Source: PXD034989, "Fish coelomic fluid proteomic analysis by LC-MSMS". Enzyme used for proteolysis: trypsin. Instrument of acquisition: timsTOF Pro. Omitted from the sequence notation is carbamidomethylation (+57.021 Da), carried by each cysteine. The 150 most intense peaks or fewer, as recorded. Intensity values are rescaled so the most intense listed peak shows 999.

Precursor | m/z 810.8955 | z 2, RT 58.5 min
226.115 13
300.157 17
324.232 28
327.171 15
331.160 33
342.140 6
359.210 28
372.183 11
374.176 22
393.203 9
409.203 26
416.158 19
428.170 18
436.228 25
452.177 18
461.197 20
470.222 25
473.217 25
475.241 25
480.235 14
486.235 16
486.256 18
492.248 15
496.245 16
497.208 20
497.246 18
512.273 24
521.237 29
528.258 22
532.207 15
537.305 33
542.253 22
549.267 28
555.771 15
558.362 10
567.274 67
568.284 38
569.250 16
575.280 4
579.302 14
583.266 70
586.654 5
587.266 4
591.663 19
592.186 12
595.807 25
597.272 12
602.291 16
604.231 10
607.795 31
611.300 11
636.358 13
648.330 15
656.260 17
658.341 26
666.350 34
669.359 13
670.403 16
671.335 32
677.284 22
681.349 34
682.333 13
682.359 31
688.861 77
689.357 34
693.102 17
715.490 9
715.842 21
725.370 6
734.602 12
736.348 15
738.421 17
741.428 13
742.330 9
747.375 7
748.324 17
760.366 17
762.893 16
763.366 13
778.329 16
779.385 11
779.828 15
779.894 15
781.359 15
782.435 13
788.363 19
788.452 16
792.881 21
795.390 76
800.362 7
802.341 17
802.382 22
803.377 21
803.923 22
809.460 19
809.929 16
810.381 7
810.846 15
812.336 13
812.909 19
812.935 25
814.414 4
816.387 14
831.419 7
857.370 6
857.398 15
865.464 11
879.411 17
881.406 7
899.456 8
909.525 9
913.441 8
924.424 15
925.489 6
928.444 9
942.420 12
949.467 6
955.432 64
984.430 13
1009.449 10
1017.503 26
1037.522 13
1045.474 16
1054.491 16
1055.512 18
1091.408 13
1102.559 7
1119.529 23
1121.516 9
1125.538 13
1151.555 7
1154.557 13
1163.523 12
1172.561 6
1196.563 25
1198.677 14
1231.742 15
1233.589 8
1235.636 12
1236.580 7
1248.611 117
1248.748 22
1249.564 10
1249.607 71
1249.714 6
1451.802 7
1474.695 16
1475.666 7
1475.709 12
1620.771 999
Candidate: (ac)-SDKPNLEEVASFDK
Probability: 99%
Modifications: acetylation on the N-terminus
Formula: C70H109N17O27
Backbone bonds with an ion: 11 of 13
Observed mass: 1619.776 Da
Residues whose order the peaks leave open: S1-D2, F12-D13
Peak annotations: y3 = 409.203, b4 = 470.222, y4 = 496.245, y5-H2O = 549.267, y5 = 567.274, y6-H2O = 648.330, y6 = 666.350, y12 2+ = 688.861, y12 2+ isotope = 689.357, y7 = 795.390, precursor-NH3 2+ = 802.382, y8 = 924.424, b8 = 955.432, y9 = 1037.522, b9 = 1054.491, b10 = 1125.538, y10 = 1151.555, y11 = 1248.611, y11 isotope = 1249.607, b13 = 1474.695, b13 isotope = 1475.709, precursor = 1620.771